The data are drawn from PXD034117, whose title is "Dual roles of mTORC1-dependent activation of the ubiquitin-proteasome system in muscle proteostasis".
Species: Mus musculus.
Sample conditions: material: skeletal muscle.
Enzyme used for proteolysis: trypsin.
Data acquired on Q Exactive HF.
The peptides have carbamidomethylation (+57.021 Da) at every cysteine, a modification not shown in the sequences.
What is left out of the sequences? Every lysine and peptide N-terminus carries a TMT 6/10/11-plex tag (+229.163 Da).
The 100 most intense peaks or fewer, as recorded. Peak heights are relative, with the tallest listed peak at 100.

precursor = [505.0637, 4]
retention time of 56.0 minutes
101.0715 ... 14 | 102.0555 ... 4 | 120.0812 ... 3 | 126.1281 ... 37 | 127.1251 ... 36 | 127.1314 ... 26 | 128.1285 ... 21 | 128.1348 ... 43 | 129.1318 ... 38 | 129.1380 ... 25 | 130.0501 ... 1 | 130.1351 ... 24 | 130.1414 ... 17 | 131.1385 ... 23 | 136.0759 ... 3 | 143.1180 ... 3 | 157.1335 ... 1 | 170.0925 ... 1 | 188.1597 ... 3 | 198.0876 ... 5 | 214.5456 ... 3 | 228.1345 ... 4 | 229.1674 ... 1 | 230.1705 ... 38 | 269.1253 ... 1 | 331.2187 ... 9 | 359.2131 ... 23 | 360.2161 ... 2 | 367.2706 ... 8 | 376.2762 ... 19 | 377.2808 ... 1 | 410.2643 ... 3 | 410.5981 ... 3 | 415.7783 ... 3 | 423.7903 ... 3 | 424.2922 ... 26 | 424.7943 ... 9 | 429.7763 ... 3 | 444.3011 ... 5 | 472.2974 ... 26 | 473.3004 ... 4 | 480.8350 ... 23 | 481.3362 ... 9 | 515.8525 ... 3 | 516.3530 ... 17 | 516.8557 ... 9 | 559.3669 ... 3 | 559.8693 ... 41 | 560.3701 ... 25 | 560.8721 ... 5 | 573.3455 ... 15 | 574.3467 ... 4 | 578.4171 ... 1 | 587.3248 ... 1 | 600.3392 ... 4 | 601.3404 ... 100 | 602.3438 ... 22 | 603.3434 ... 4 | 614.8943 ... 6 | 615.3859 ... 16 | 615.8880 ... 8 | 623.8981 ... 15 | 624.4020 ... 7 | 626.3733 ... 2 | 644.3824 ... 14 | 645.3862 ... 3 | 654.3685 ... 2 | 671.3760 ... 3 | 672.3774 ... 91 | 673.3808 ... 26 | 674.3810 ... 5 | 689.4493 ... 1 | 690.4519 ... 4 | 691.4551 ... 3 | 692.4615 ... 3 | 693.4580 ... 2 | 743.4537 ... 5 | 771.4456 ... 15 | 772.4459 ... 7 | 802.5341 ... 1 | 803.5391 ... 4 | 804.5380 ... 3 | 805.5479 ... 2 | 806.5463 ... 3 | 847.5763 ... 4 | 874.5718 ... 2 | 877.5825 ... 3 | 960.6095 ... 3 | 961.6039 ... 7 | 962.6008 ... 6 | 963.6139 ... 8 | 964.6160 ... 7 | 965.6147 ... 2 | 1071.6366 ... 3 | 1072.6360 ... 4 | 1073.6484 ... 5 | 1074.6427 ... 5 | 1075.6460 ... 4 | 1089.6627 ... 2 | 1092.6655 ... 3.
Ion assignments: 376.2762 -> y1+ +K | 367.2706 -> y2++ +K | 847.5763 -> y3+ +N | 424.2922 -> y3++ | 480.8350 -> y4++ +I | 516.3530 -> y5++ +A | 559.8693 -> y6++ +S | 623.8981 -> y7++ +Q | 359.2131 -> b1+ +E | 472.2974 -> b2+ +L | 601.3404 -> b3+ +E | 672.3774 -> b4+ +A | 771.4456 -> b5+ +V | 415.7783 -> y3-NH3++ | 614.8943 -> y7-H2O++ | 615.3859 -> y7-NH3++ | 654.3685 -> b4-H2O+ | 331.2187 -> a1+ | 444.3011 -> a2+ | 573.3455 -> a3+ | 644.3824 -> a4+ | 743.4537 -> a5+ | 228.1345 -> int(VQ) | 101.0715 -> Imm-Q | 102.0555 -> Imm-E | 230.1705 -> tag ion | 126.1281 -> reporter | 127.1251 -> reporter | 127.1314 -> reporter | 128.1285 -> reporter | 128.1348 -> reporter | 129.1318 -> reporter | 129.1380 -> reporter | 130.1351 -> reporter | 130.1414 -> reporter | 131.1385 -> reporter | 360.2161 -> b1+ 13C | 377.2808 -> y1+ 13C | 424.7943 -> y3++ 13C | 473.3004 -> b2+ 13C | 481.3362 -> y4++ 13C | 516.8557 -> y5++ 13C | 560.3701 -> y6++ 13C | 560.8721 -> y6++ 13C2 | 574.3467 -> a3+ 13C | 602.3438 -> b3+ 13C | 603.3434 -> b3+ 13C2 | 615.8880 -> y7-NH3++ 13C | 624.4020 -> y7++ 13C | 645.3862 -> a4+ 13C | 673.3808 -> b4+ 13C | 674.3810 -> b4+ 13C2 | 772.4459 -> b5+ 13C
Sequence: ELEAVQSAINKK
Est. probability: 99%
Modifications: only the fixed ones
Chemical formula: C81[13C]12H160N19[15N]3O26
Calculated mass: 2016.2188 Da
Mass error: +3.4 ppm
Backbone bonds with an ion: 11 of 11
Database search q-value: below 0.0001
Observed mass: 2016.226 Da
Order not fixed by the main ion series: none